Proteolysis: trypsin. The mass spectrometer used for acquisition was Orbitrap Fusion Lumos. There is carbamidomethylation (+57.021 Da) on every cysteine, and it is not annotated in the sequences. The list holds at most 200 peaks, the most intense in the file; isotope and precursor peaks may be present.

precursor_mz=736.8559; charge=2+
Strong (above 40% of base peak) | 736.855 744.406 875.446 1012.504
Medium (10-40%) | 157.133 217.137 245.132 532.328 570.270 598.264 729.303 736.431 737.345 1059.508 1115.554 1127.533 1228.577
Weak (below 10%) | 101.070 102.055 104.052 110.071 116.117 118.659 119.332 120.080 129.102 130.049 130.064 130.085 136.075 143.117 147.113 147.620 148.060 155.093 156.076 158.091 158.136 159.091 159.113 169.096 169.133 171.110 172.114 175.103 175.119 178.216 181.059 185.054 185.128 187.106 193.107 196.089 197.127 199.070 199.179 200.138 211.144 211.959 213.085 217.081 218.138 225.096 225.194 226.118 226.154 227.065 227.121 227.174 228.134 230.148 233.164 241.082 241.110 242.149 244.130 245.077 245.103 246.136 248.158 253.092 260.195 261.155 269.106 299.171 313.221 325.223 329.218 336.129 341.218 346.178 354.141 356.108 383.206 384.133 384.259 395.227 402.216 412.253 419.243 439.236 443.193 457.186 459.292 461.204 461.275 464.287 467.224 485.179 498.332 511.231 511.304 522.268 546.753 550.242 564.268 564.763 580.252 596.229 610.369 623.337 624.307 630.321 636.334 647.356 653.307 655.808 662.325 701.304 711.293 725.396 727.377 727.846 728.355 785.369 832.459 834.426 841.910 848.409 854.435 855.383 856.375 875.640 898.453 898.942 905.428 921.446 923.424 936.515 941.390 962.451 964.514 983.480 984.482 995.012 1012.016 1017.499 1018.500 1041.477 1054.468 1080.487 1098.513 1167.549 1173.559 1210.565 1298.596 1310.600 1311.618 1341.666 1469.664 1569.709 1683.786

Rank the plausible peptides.
MLTDHMPDILMR [almost certain, 99%]

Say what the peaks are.
ion	m/z
imm(M)	104.052
imm(H)	110.071
y1-NH3	158.091
y1	175.119
int(TD-H2O)	199.070
int(IL-CO)	199.179
int(PD)	213.085
int(TD)	217.081
a2	217.137
a2 isotope	218.138
int(DH-CO)	225.096
int(IL)	227.174
int(HM-CO)	241.110
b2	245.132
b2 isotope	246.136
int(DH)	253.092
int(HM)	269.106
int(TDH-H2O)	336.129
b3	346.178
int(TDH)	354.141
int(DHM)	384.133
y3-NH3	402.216
y3	419.243
b4-H2O	443.193
b4	461.204
int(LTDH)	467.224
int(TDHM)	485.179
y4	532.328
y9++	564.268
a5	570.270
b5-H2O	580.252
b5	598.264
y5-NH3	630.321
y5	647.356
y11-H2O++	662.325
a6	701.304
b6-H2O	711.293
y6-NH3	727.377
precursor-H2O++	727.846
b6	729.303
precursor++	736.855
y6	744.406
y7	875.446
b8	941.390
y8	1012.504
b9	1054.468
y9	1127.533
b10	1167.549
y10-H2O	1210.565
y10	1228.577
b11	1298.596
y11	1341.666

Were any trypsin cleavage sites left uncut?
No, none.

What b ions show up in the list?
b2, b3, b4, b5, b6, b8, b9, b10 and b11.

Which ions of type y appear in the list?
y1, y3, y4, y5, y6, y7, y8, y9, y10 and y11.

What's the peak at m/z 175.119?
The peak at m/z 175.119 is assigned to y1, which represents the last residue (R), charge 1+.